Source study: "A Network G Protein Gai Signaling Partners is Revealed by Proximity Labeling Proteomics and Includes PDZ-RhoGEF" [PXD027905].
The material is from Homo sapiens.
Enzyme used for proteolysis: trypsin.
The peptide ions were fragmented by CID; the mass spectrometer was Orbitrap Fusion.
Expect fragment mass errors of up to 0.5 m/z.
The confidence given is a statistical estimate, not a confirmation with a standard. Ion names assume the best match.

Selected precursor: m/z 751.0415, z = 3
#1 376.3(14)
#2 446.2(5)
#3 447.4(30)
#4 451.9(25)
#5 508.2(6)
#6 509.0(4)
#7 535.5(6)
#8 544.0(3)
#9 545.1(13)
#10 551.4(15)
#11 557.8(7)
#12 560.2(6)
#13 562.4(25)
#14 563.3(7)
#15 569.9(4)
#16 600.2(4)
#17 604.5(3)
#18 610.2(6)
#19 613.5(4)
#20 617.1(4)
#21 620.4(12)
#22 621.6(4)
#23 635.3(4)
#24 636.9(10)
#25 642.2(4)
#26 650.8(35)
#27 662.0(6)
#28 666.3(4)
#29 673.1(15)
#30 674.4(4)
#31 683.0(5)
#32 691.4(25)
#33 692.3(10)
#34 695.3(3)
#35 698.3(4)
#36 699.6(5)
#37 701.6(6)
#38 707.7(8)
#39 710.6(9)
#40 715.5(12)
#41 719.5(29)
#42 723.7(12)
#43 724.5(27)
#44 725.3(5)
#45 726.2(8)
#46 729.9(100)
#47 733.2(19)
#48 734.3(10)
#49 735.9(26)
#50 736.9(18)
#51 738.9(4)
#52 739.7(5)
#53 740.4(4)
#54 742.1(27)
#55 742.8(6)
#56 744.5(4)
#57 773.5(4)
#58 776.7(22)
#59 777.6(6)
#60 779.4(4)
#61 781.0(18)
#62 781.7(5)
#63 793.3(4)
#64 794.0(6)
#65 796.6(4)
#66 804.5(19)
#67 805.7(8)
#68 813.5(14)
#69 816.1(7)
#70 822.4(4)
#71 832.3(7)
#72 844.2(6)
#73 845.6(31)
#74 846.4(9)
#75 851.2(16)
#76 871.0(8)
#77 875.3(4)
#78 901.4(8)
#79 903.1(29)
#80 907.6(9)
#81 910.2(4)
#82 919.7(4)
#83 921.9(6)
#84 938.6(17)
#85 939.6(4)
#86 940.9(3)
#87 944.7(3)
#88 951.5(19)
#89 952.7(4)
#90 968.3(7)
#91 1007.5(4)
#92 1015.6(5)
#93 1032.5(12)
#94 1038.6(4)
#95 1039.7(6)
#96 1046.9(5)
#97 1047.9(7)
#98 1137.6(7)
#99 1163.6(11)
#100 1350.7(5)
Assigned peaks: 376.3 [y1 +K[TMT6plex]] | 447.4 [y2 +A] | 562.4 [y3 +N[Deamidated]] | 691.4 [y4 +E] | 804.5 [y5 +L] | 951.5 [y6 +F] | 545.1 [y7++ +H] | 710.6 [y10++ +AEM] | 832.3 [b6] | 1032.5 [b8 +AE] | 1163.6 [b9 +M] | 650.8 [b10++ +H] | 724.5 [b11++ +F] | 781.0 [b12++ +L] | 845.6 [b13++ +E] | 903.1 [b14++ +N[Deamidated]] | 938.6 [b15++ +A] | 674.4 [y4-NH3] | 715.5 [b11-H2O++] | 563.3 [y3 isotope] | 692.3 [y4 isotope] | 805.7 [y5 isotope]
Plausible peptides: {"[TMT6plex]-GM[Oxidation]TPAEAEMHFLEN[Deamidated]AK[TMT6plex]": "very high"}
PTMs: a TMT 6/10/11-plex tag on the N-terminus, oxidation on M2, deamidation on N14 and a TMT 6/10/11-plex tag on K16
Calculated mass: 2250.1066 Da
Precursor mass error: -1.8 ppm
Share of listed intensity explained: 36%
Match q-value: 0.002
Protein: Band 4.1-like protein 3 (EPB41L3, Q9Y2J2)
Position in protein: 276-291
Protein's organism: Homo sapiens
Neutral mass: 2250.103 Da
Stretches of unproven order: G1-E6, A7-E8